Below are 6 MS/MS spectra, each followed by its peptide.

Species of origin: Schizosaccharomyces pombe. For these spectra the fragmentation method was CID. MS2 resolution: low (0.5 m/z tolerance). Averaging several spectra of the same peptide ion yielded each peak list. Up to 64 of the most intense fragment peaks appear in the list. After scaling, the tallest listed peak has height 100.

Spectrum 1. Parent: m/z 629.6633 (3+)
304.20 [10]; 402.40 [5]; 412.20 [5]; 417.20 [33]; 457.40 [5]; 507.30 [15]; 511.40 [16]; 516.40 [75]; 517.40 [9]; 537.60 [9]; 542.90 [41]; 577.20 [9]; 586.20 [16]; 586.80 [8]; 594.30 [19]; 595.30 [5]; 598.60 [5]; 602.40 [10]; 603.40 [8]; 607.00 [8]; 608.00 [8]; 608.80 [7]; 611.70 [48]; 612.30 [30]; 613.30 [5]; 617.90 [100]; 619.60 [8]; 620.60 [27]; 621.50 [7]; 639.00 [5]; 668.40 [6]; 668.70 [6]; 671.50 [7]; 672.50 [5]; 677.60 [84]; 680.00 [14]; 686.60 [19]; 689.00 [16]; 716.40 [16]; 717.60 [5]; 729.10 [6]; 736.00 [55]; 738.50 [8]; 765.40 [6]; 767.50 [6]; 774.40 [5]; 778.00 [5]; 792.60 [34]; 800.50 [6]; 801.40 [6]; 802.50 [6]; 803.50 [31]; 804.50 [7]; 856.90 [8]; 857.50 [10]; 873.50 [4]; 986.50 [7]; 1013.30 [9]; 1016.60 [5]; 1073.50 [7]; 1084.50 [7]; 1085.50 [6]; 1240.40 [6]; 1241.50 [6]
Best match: IGVAAVC(cam)NGGGGASSIVIER, good
Formula: C78H135N25O27S; Explained intensity: 56%; Taxon: Schizosaccharomyces pombe; Residues the ladder does not order: I1-A5, N8-G12, S15-I16
Annotation:
  304.20 y2+
  417.20 y3+
  516.40 y4+
  716.40 y6+
  803.50 y7+
  402.40 y7++
  689.00 y14++
  738.50 y15++
  412.20 b5+
  511.40 b6+
  671.50 b7+
  1013.30 b12+
  507.30 b12++
  1084.50 b13+
  542.90 b13++
  586.20 b14++
  686.60 b16++
  736.00 b17++
  792.60 b18++
  856.90 b19++
  680.00 y14-H2O++
  767.50 b8-H2O+
  677.60 b16-H2O++
  517.40 y4+ isotope
  717.60 y6+ isotope
  804.50 y7+ isotope
  1085.50 b13+ isotope

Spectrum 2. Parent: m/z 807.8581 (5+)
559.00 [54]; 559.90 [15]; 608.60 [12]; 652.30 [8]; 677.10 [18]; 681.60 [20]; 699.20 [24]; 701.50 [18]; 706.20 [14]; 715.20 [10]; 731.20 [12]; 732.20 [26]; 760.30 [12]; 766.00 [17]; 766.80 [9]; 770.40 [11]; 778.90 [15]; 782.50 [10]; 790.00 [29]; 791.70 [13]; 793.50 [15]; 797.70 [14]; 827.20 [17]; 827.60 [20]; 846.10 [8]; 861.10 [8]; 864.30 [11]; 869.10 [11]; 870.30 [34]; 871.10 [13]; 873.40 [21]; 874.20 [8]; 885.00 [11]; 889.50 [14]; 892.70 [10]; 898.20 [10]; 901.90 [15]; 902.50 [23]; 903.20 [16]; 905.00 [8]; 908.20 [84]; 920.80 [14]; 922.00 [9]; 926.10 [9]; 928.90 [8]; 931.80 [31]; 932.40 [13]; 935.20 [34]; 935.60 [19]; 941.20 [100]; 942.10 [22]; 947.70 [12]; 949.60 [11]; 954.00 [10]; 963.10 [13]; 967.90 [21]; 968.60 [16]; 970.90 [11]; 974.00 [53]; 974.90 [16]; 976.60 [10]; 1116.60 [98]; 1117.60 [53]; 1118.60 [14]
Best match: HLQLAIRNDEELNKLLGHVTIAQGGVVPNINAHLLPK, good
Formula: C180H300N54O51; Explained intensity: 34%; Residues the ladder does not order: H1-G25, P28-K37
Annotation:
  1116.60 y10+
  559.00 y10++
  908.20 b25+++
  941.20 b26+++
  974.00 b27+++
  1117.60 y10+ isotope

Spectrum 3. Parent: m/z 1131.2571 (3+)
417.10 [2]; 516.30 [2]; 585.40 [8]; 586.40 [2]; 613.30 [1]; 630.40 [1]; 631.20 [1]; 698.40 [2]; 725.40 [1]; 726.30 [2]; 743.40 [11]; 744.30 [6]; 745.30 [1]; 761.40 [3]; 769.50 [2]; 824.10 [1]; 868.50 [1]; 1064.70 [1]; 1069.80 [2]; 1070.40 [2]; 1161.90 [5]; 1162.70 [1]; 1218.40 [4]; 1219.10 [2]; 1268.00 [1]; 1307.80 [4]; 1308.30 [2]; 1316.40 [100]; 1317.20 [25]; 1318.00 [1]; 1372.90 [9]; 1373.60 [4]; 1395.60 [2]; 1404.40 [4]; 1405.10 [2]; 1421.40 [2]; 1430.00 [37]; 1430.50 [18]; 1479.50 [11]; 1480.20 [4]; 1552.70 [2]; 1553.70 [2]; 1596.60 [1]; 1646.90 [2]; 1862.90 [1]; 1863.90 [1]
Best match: EASFVNIPVIALC(cam)DTDSILNHVDVAIPINNK, firm
Formula: C150H243N39O48S; Explained intensity: 66%; Taxon: Schizosaccharomyces pombe; Residues the ladder does not order: E1-F4, P8-V9, A11-L12, C13-I26, P27-K31
Annotation:
  585.40 y5+
  1069.80 y19++
  1161.90 y21++
  1218.40 y22++
  1316.40 y24++
  1372.90 y25++
  1430.00 y26++
  1479.50 y27++
  761.40 b7+
  1404.40 b26++
  516.30 b5-H2O+
  743.40 b7-H2O+
  586.40 y5+ isotope

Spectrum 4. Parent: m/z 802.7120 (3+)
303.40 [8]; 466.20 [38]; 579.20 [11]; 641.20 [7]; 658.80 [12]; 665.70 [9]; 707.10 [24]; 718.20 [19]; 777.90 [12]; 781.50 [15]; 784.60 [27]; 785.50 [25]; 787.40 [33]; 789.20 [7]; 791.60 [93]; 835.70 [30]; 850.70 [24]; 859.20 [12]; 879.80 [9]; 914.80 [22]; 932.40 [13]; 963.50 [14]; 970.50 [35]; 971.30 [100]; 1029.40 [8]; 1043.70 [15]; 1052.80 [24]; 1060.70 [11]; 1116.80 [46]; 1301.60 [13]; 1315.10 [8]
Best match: EAAM(ox)QQQQQQQQQQQLYQR, good
Formula: C97H156N34O36S; Explained intensity: 44%; Taxon: Schizosaccharomyces pombe; Residues the ladder does not order: E1-Q12
Annotation:
  466.20 y3+
  579.20 y4+
  707.10 y5+
  963.50 y7+
  850.70 b14++
  914.80 b15++
  971.30 b16++
  1052.80 b17++
  1116.80 b18++
  1043.70 b17-H2O++

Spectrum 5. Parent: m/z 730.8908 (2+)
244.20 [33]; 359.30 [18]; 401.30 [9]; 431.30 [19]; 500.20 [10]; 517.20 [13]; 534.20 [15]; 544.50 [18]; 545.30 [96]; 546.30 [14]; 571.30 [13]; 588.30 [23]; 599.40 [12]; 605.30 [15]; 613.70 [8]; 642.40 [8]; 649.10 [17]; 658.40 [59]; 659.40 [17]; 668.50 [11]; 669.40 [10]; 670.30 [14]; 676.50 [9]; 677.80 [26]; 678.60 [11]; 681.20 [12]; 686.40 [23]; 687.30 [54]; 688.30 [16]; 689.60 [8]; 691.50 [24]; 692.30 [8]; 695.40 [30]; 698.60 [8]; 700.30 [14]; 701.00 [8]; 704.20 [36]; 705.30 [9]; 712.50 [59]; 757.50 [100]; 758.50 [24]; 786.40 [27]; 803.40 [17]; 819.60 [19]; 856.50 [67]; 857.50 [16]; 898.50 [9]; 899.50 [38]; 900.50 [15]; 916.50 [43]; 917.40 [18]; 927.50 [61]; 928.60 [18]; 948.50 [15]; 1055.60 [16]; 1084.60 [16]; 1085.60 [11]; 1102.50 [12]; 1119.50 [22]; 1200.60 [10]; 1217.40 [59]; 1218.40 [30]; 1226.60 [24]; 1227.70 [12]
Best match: AYGNQAVVISVDPK, firm
Formula: C65H105N17O21; Explained intensity: 67%; Taxon: Schizosaccharomyces pombe; Residues the ladder does not order: G3-N4, S10-V11, P13-K14
Annotation:
  244.20 y2+
  359.30 y3+
  545.30 y5+
  658.40 y6+
  757.50 y7+
  856.50 y8+
  927.50 y9+
  1055.60 y10+
  1226.60 y12+
  695.40 y13++
  534.20 b5+
  605.30 b6+
  704.20 b7+
  803.40 b8+
  916.50 b9+
  1102.50 b11+
  517.20 b5-NH3+
  588.30 b6-NH3+
  687.30 b7-NH3+
  786.40 b8-NH3+
  898.50 b9-H2O+
  899.50 b9-NH3+
  1084.60 b11-H2O+
  1200.60 b12-NH3+
  686.40 b7-H2O+ or y13-H2O++
  546.30 y5+ isotope
  659.40 y6+ isotope
  688.30 b7-NH3+ isotope
  705.30 b7+ isotope
  758.50 y7+ isotope
  857.50 y8+ isotope
  900.50 b9-NH3+ isotope
  917.40 b9+ isotope
  928.60 y9+ isotope
  1227.70 y12+ isotope

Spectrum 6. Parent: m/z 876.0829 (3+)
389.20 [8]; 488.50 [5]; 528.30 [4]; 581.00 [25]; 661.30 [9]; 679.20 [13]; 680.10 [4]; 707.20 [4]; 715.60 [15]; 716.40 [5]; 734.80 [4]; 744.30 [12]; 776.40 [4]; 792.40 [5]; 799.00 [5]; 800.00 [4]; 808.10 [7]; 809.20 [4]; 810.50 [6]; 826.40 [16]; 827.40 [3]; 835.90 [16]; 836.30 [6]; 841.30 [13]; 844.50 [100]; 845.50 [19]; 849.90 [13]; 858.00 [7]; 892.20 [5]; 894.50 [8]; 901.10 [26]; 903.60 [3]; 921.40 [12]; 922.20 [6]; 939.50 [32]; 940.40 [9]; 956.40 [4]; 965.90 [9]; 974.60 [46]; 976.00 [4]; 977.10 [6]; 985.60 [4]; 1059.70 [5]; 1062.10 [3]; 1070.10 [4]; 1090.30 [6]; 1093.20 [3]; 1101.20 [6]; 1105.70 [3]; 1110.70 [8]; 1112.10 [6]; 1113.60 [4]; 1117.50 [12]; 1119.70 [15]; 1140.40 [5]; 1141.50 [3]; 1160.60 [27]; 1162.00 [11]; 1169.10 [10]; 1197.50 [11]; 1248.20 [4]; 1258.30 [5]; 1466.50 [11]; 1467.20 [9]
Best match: ETYDGLFISNGPGDPSLM(ox)DLVVDR, good
Formula: C114H176N28O41S; Explained intensity: 66%; Taxon: Schizosaccharomyces pombe; Residues the ladder does not order: E1-Y3, G5-L6, S9-N10, P12-D14, P15-L20, D23-R24
Annotation:
  389.20 y3+
  1160.60 y10+
  581.00 y10++
  715.60 y13++
  744.30 y14++
  844.50 y16++
  901.10 y17++
  974.60 y18++
  1059.70 y20++
  1117.50 y21++
  679.20 b6+
  826.40 b7+
  939.50 b8+
  1140.40 b10+
  1197.50 b11+
  1466.50 b14+
  1070.10 b20++
  1119.70 b21++
  1169.10 b22++
  661.30 b6-H2O+
  921.40 b8-H2O+
  1110.70 b21-H2O++
  965.90 y18-NH3++ or y18-H2O++
  680.10 b6+ isotope
  827.40 b7+ isotope
  940.40 b8+ isotope
  1141.50 b10+ isotope